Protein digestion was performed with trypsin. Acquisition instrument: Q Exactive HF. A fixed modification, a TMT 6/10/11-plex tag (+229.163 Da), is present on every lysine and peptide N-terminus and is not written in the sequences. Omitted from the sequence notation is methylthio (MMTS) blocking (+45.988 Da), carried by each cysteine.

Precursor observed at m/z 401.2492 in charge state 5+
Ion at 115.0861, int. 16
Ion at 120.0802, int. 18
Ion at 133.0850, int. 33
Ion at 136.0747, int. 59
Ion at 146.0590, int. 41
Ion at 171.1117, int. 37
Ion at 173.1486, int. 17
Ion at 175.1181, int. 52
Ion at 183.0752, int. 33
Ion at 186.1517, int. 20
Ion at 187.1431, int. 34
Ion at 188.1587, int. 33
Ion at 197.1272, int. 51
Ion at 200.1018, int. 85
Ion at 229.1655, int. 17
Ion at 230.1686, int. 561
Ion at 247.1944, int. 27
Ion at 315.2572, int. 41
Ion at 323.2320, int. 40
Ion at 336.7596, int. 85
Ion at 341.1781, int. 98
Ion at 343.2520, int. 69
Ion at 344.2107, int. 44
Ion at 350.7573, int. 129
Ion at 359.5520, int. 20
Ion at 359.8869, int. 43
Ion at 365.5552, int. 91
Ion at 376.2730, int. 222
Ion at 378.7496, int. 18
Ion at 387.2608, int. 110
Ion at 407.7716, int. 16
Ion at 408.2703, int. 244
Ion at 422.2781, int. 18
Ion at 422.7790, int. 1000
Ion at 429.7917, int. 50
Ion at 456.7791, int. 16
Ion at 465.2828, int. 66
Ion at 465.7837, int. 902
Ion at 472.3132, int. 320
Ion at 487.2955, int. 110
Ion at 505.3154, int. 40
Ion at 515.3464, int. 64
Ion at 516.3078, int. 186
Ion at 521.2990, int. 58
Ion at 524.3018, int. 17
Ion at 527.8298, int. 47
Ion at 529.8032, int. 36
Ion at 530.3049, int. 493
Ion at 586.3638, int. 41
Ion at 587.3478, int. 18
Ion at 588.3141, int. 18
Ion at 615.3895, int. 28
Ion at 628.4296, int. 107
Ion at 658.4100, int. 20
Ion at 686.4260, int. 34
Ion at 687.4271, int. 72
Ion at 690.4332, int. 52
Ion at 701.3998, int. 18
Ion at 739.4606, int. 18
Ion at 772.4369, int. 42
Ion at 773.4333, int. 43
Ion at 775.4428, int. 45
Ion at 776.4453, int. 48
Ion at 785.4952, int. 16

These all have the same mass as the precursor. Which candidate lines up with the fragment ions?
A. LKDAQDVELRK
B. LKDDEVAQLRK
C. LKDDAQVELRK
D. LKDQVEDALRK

Option B: LKDDEVAQLRK. A count of matched b and y ions gives 5 for A, 10 for B, 6 for C and 6 for D.

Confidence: secure
Assignments: y5 2+ at 422.78; b4 2+ at 465.78; intact tag at 230.17; b5 2+ at 530.30; y6 2+ at 472.31; b3 2+ at 408.27; y1 at 376.27; b2 2+ at 350.76; y4 2+ at 387.26; y3-NH3 at 628.43; AQ internal at 200.10; b1 at 343.25; y2-NH3 at 515.35; b5-H2O 2+ at 521.30; y7-H2O 2+ at 527.83; a1 at 315.26; y3 2+ at 323.23; VA internal at 171.11; y4-NH3 2+ at 378.75; KDD internal at 588.31; b4-H2O 2+ at 456.78